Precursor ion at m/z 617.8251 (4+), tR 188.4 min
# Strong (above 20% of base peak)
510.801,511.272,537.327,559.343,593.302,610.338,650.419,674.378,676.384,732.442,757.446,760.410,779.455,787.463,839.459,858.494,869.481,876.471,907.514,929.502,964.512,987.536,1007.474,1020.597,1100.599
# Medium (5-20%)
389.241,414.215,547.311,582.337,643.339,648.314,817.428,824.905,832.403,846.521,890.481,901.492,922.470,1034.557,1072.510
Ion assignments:
389.241: y3
414.215: int. HYI
511.272: int. PHYI
559.343: y5
610.338: b5
674.378: y6
787.463: y7
824.905: y14 2+
832.403: b14-H2O 2+
901.492: y8
907.514: b8
Suggested sequence: VPHYIPISAHHEWNLDGLLEK 90%
Mods: none
Formula: C115H170N30O31
Monoisotopic mass: 2467.2648 Da
Precursor mass error: +2.6 ppm
Intensity explained: 29%
Backbone bonds with an ion: 8 of 20
Observed mass: 2467.271 Da

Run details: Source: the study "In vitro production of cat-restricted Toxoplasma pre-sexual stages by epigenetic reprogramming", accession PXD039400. Species in the dataset: Homo sapiens and Toxoplasma gondii RH. Recorded for this sample: strain: RH AP2XII-1 mAID / AP2XI-2 mAID; material: infected human foreskin fibroblast cells; genotype: AP2XII-1 and AP2XI-2 conditional double knockdown (auxin-inducible degron); treatment: indole-3-acetic acid (AP2 depletion); time: 48 h; medium: DMEM with 10% fetal bovine serum. Digestion enzyme: trypsin. Acquired on Q Exactive HF.